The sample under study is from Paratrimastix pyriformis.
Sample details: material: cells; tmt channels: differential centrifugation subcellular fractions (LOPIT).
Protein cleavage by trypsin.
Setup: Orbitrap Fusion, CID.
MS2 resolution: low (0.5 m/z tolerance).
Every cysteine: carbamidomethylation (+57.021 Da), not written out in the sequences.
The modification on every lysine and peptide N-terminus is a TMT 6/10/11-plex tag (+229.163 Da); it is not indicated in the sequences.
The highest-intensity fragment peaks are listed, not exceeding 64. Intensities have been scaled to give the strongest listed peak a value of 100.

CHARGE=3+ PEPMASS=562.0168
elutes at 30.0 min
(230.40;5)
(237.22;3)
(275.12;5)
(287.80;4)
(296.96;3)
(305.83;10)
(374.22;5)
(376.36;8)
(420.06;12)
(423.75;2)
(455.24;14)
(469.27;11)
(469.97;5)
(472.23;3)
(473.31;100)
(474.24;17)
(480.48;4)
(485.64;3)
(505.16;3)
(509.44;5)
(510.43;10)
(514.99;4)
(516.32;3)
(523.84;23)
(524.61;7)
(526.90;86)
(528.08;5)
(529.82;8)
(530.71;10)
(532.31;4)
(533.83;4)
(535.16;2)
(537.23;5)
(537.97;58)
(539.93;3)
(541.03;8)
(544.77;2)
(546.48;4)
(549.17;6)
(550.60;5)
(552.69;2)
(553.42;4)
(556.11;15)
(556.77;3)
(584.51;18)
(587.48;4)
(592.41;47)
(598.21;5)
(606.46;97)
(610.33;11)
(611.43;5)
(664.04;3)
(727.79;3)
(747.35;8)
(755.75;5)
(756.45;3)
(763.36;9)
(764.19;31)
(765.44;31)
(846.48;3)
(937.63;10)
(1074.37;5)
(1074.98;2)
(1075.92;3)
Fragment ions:
  376.36 y1 +K
  473.31 y2 +P
  610.33 y3 +H
  305.83 y3 2+
  747.35 y4 +H
  374.22 y4 2+
  846.48 y5 +V
  423.75 y5 2+
  587.48 b1 +K
  420.06 b3 2+ +HN
  937.63 b4 +V
  469.27 b4 2+
  537.97 b5 2+ +H
  606.46 b6 2+ +H
  455.24 y2-H2O
  592.41 y3-H2O
  556.11 precursor-H2O 3+
  474.24 y2 isotope
  611.43 y3 isotope
Proposed sequence: KHNVHHPK
Estimated confidence: very strong
Other contenders: none found
Monoisotopic mass: 1683.0301 Da; Explained intensity: 54%; Bonds covered: 6 of 7; Protein match: 60S ribosomal protein L29 (PAPYR_9767, A0ABQ8UAC0); Neutral mass: 1683.029 Da